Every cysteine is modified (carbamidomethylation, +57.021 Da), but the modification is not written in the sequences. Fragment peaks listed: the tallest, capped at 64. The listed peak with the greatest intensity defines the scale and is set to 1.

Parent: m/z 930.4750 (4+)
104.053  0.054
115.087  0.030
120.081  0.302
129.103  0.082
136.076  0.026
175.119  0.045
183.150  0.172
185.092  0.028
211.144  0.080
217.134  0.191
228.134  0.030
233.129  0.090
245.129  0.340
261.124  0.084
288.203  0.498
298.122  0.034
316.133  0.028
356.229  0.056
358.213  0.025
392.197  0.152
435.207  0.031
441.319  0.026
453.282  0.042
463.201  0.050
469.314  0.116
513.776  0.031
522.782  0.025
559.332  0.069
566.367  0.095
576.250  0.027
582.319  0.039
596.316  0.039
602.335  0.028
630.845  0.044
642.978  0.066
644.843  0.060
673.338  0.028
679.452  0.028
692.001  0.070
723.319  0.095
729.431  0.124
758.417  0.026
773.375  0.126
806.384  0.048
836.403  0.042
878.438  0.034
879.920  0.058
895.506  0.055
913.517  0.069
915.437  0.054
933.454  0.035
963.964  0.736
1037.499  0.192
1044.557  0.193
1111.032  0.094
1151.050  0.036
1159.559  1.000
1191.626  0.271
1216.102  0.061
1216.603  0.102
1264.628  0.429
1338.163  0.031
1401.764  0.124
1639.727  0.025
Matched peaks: 1159.56 [y19^2+], 963.96 [y16^2+], 288.20 [y2], 1264.63 [y21^2+], 245.13 [int(FP)], 120.08 [immonium F], 1191.63 [b11], 1044.56 [b10], 1037.50 [y17^2+], 217.13 [int(FP-28)], 392.20 [int(PFF)], 773.38 [y19^3+], 729.43 [b7], 1401.76 [b13], 469.31 [b5], 1216.60 [y20^2+ isotope], 566.37 [b6], 723.32 [int(PYPSMF)], 1111.03 [y18^2+], 233.13 [int(PY-28)], 261.12 [int(PY)], 211.14 [b2-17], 692.00 [y17^3+], 559.33 [y4], 913.52 [b9], 642.98 [y16^3+], 1216.10 [y20^2+], 644.84 [b12^2+], 879.92 [y14^2+], 356.23 [b4], 895.51 [b9-18], 104.05 [immonium M], 915.44 [y15^2+], 463.20 [int(PSMF)], 806.38 [y13^2+], 175.12 [y1], 596.32 [b11^2+], 1151.05 [y19-17^2+], 298.12 [int(PSM-18)], 513.78 [b10-18^2+], 1338.16 [y22^2+], 228.13 [int(VGA)], 185.09 [int(PS)], 316.13 [int(PSM)], 602.34 [int(PLPFF)], 673.34 [int(PSMFPL)], 576.25 [int(PYPSM)], 136.08 [immonium Y], 441.32 [a5], 358.21 [int(FPL)], 522.78 [b10^2+]
Best candidate: KVGALPYPSMFPLPFFPAFSQSMYPFPDRDLR
Confidence: confident
PTMs: none
Calculated mass: 3717.8516 Da
Intensity explained: 91%
Protein: Histone-lysine N-methyltransferase MECOM (MECOM, Q03112)
Protein positions: 685-716

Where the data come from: This sample is of Homo sapiens origin. The protease used was trypsin. Fragmentation: HCD.